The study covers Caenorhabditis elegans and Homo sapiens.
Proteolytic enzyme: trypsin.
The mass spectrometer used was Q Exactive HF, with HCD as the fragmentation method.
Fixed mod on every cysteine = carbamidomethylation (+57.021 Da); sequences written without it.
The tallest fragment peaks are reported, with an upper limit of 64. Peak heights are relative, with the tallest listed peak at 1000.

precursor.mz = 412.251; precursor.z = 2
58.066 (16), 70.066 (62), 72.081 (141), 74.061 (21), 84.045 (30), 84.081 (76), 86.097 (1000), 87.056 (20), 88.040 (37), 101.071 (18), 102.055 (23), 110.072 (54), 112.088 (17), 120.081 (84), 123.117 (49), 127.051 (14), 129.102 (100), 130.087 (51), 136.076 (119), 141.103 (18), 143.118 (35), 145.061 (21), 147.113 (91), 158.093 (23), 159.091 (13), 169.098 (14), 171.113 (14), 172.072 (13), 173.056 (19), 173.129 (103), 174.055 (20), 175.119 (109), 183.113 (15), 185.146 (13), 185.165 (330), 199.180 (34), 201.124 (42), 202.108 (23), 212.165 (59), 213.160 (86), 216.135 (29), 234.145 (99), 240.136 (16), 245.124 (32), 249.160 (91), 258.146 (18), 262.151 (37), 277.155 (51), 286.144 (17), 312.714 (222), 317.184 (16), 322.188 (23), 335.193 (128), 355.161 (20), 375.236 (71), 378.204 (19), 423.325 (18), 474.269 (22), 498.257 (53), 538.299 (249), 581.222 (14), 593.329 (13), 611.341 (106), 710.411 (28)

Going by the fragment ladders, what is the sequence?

With m/z 412.251 and charge 2+, the precursor has a neutral mass of 822.487 Da.

Series: y; read from: C-terminus; start: water plus a proton (19.018):
y1 147.113: +128.095 = K
y2 234.145: +87.032 = S
y3 335.193: +101.048 = T
y4 498.257: +163.064 = Y
y5 611.341: +113.084 = L/I
y6 710.411: +99.070 = V
From the last y ion to the whole peptide (MH+): 113.08 = L/I

The peptide comes out as LVLYTSK, calculated mass 822.485 Da. The mass differences alone cannot distinguish L from I.

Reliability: confident
Interpreted peaks:
| m/z | ion |
|---|---|
| 72.08 | imm. V |
| 74.06 | imm. T |
| 84.08 | imm. K-NH3 |
| 86.10 | imm. L/I |
| 129.10 | y1-H2O |
| 130.09 | y1-NH3 |
| 136.08 | imm. Y |
| 147.11 | y1 |
| 185.17 | a2 |
| 213.16 | b2 |
| 216.14 | y2-H2O |
| 234.15 | y2 |
| 249.16 | internal-LY-CO |
| 277.16 | internal-LY |
| 317.18 | y3-H2O |
| 335.19 | y3 |
| 378.20 | internal-LYT |
| 498.26 | y4 |
| 593.33 | y5-H2O |
| 611.34 | y5 |
| 710.41 | y6 |